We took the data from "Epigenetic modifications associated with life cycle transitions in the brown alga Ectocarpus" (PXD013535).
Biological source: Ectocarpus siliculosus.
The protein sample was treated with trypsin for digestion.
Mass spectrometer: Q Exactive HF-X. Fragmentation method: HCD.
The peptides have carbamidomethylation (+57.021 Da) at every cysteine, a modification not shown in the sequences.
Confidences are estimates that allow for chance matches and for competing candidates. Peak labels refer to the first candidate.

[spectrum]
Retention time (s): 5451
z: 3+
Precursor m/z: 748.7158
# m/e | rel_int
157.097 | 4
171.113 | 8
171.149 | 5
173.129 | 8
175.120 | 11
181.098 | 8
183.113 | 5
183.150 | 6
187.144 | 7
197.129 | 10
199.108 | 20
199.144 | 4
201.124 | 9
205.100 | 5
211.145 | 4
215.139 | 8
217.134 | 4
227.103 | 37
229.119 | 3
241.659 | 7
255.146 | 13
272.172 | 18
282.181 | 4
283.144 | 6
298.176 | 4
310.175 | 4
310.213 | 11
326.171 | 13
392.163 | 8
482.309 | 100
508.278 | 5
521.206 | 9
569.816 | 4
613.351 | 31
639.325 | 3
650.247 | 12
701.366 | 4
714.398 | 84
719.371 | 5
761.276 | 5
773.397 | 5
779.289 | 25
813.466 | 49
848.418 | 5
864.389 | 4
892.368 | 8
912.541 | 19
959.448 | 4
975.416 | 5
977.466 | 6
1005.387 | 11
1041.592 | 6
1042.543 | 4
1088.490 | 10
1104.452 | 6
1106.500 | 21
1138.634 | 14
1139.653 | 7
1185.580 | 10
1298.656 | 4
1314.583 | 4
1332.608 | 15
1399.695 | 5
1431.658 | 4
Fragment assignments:
* 175.120 = y1
* 272.172 = y2
* 482.309 = y4
* 241.659 = y4++
* 613.351 = y5
* 714.398 = y6
* 813.466 = y7
* 912.541 = y8
* 1041.592 = y9
* 1138.634 = y10
* 569.816 = y10++
* 215.139 = b2
* 719.371 = b6
* 848.418 = b7
* 977.466 = b8
* 1106.500 = b9
* 1332.608 = b11
* 1431.658 = b12
* 255.146 = y2-NH3
* 197.129 = b2-H2O
* 310.213 = b3-H2O
* 701.366 = b6-H2O
* 959.448 = b8-H2O
* 1088.490 = b9-H2O
* 1314.583 = b11-H2O
* 187.144 = a2
* 171.149 = internal VV-CO
* 173.129 = internal VT-CO
* 183.113 = internal VT-H2O
* 183.150 = internal LP-CO
* 199.108 = internal EP-CO
* 199.144 = internal VV
* 201.124 = internal VT
* 211.145 = internal LP
* 227.103 = internal EP
* 229.119 = internal EV
* 326.171 = internal PEV
* 392.163 = internal PFM(ox)
* 521.206 = internal PFM(ox)E
* 650.247 = internal PFM(ox)EE
* 779.289 = internal PFM(ox)EEE
Shortlist:
  ITLPFM(ox)EEEPEVVTMPIPR [99%]
Formula: C101H162N22O31S2 | Precursor error: +1.7 ppm | Cleavages seen: 13 of 18 | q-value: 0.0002 | Protein match: Alb3 homolog, thylakoidal inner membrane insertase (Alb3, D8LUC7) | Protein positions: 368-386 | Taxon: Ectocarpus siliculosus | Neutral mass: 2243.126 Da